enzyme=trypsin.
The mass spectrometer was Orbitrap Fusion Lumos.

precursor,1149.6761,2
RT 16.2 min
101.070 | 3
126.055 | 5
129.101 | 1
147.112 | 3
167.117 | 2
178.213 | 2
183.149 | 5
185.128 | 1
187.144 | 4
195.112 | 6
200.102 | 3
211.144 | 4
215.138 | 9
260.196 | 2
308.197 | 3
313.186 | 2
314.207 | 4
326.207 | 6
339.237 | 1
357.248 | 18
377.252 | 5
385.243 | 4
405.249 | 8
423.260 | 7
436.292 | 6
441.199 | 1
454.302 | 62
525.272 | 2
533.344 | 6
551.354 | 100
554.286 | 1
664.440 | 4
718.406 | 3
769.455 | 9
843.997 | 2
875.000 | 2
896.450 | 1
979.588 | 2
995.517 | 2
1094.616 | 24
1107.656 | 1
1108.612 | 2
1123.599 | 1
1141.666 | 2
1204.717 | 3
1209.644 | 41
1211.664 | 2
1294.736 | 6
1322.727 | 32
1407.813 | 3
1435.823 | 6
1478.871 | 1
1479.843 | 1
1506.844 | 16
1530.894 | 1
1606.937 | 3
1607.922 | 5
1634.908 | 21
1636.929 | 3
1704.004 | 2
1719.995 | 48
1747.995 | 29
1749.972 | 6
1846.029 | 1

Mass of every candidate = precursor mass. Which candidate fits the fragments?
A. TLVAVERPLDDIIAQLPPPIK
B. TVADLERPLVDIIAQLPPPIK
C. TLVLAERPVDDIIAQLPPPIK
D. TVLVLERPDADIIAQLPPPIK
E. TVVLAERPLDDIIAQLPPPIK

Choose A, TLVAVERPLDDIIAQLPPPIK. Ion matches (b and y): 20 for A, 15 for B, 18 for C, 16 for D and 17 for E.

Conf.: 99%
Matched peaks:
m/z 147.11: y1
m/z 260.20: y2
m/z 357.25: y3
m/z 454.30: y4
m/z 551.35: y5
m/z 664.44: y6
m/z 1204.72: y11
m/z 215.14: b2
m/z 314.21: b3
m/z 385.24: b4
m/z 769.46: b7
m/z 979.59: b9
m/z 1094.62: b10
m/z 1209.64: b11
m/z 1322.73: b12
m/z 1435.82: b13
m/z 718.41: b13²⁺
m/z 1506.84: b14
m/z 1634.91: b15
m/z 1748.00: b16
m/z 129.10: y1-H2O
m/z 339.24: y3-H2O
m/z 436.29: y4-H2O
m/z 187.14: a2
m/z 1294.74: a12
m/z 1407.81: a13
m/z 1720.00: a16
m/z 167.12: PP-CO internal
m/z 183.15: PL-CO internal
m/z 185.13: IA internal
m/z 195.11: PP internal
m/z 200.10: AQ internal
m/z 211.14: PL internal
m/z 308.20: LPP internal
m/z 313.19: IAQ internal
m/z 405.25: LPPP internal
m/z 441.20: PLDD internal
m/z 101.07: immonium Q